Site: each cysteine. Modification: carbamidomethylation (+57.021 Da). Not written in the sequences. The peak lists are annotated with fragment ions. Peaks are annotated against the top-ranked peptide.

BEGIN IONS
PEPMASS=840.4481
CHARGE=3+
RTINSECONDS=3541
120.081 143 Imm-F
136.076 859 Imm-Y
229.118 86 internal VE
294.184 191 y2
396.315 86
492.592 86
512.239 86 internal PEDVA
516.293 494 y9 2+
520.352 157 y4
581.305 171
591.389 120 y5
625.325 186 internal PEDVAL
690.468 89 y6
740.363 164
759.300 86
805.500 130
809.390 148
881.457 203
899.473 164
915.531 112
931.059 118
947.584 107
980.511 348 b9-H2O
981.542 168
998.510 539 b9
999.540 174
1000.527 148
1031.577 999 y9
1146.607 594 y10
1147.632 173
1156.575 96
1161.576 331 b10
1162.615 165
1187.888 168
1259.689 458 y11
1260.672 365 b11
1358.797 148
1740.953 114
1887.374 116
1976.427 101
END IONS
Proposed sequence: (+42.01)-EKLGNVESVYVIDPEDVALLFK
Assignment confidence: highly likely, 90%
Theoretical neutral mass: 2518.3207 Da
Share of listed intensity explained: 66%
Bond coverage: 9 of 21
Taxon: Homo sapiens
Precursor neutral mass: 2518.322 Da

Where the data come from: The sample comes from Homo sapiens. Digested with trypsin. The method of fragmentation was HCD.